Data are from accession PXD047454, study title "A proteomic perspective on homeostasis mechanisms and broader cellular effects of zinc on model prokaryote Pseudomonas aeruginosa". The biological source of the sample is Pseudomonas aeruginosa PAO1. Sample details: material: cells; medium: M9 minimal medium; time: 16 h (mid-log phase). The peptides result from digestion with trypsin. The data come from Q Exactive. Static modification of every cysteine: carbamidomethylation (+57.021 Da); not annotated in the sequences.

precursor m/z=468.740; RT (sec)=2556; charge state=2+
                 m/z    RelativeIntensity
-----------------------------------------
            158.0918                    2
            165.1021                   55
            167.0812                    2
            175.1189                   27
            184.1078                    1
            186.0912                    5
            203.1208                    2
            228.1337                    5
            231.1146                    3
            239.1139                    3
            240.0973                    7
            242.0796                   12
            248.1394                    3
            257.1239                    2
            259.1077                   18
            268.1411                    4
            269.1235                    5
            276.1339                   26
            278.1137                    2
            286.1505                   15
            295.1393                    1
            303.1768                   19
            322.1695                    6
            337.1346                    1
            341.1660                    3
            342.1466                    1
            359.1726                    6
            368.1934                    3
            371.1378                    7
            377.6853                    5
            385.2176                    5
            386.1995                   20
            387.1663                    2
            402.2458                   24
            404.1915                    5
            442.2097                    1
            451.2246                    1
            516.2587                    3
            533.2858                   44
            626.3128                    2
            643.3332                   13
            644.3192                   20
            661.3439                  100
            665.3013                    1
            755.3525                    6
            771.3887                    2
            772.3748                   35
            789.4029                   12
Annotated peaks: [(175.12, "y1"), (303.18, "y2"), (402.25, "y3"), (533.29, "y4"), (661.34, "y5"), (789.40, "y6"), (276.13, "b2"), (404.19, "b3"), (158.09, "y1-NH3"), (286.15, "y2-NH3"), (385.22, "y3-NH3"), (516.26, "y4-NH3"), (644.32, "y5-NH3"), (772.37, "y6-NH3"), (259.11, "b2-NH3"), (387.17, "b3-NH3"), (248.14, "a2"), (203.12, "int MV-CO"), (228.13, "int VQ"), (231.11, "int MV"), (257.12, "int QQ"), (359.17, "int QMV")]
Sequence: FQQMVQR
Match confidence: very high, 99%
Chemical formula: C40H65N13O11S
Share of listed intensity explained: 69%
Cleavages seen: 6 of 6
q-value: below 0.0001
Source protein: Carbamoyl phosphate synthase large chain (carB, P38100)
Taxon: Pseudomonas aeruginosa
Order taken from the database: none